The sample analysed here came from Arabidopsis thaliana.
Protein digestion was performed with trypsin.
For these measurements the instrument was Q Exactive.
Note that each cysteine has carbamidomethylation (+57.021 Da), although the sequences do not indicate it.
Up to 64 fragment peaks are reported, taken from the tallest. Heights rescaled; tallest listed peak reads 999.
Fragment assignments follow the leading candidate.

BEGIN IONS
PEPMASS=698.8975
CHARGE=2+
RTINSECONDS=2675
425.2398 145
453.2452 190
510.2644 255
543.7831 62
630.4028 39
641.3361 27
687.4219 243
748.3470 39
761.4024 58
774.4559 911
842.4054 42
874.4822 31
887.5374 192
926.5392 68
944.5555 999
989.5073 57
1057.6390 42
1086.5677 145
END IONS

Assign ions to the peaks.
453.2452 b4
510.2644 b5
630.4028 y5
687.4219 y6
774.4559 y7
887.5374 y8
926.5392 y9-H2O
944.5555 y9
1057.6390 y10

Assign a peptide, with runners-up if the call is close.
[Gln->pyro-Glu]-QDIIGLSGQTLLR
Est. probability: 99%

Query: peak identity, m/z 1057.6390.
m/z 1057.6390 is y10: the last 10 residues (IGLSGQTLLR), charge 1+.

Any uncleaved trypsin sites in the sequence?
It has none.